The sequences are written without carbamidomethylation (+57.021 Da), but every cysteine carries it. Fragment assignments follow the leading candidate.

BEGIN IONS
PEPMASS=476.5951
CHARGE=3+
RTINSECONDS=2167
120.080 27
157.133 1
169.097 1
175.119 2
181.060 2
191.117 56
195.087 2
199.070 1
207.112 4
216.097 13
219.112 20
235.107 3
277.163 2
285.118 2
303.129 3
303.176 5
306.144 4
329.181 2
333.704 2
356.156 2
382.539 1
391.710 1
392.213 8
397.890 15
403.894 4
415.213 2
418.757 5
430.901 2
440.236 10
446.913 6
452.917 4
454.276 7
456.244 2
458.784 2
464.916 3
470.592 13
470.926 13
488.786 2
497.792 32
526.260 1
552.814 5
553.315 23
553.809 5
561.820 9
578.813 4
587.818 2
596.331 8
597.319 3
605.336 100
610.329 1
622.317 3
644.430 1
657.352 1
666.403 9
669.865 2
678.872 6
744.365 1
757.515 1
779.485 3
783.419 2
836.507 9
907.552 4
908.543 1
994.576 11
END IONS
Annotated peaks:
y1 175.12
y2 303.18
y3 440.24
y4 553.32
y4^2 277.16
y5 666.40
y5^2 333.70
y6 779.49
y7 836.51
y7^2 418.76
y8 907.55
y8^2 454.28
y9 994.58
y9^2 497.79
y10^2 561.82
y11^2 605.34
y11^3 403.89
y12^2 678.87
y12^3 452.92
b2 219.11
b3 306.14
y9-H2O^2 488.79
y10-H2O^2 552.81
y11-H2O^2 596.33
y12-H2O^2 669.87
b8-H2O 744.37
a2 191.12
prec-H2O^3 470.59
internal-FS-CO 207.11
internal-SQ 216.10
internal-FS 235.11
internal-SQS-H2O 285.12
internal-SQS 303.13
internal-SAGL 329.18
Imm-F 120.08
prec-H2O^3 13C 470.93
Proposed peptide: AFSQSAGLILHQR
Confidence: confident, 99%
PTMs: none
Calculated mass: 1426.7681 Da
Cleavages seen: 12 of 12
Neutral mass: 1426.763 Da

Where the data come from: Recorded for this sample: run type: standard. Peptides were fragmented with HCD. Sample: chemically synthesised peptides.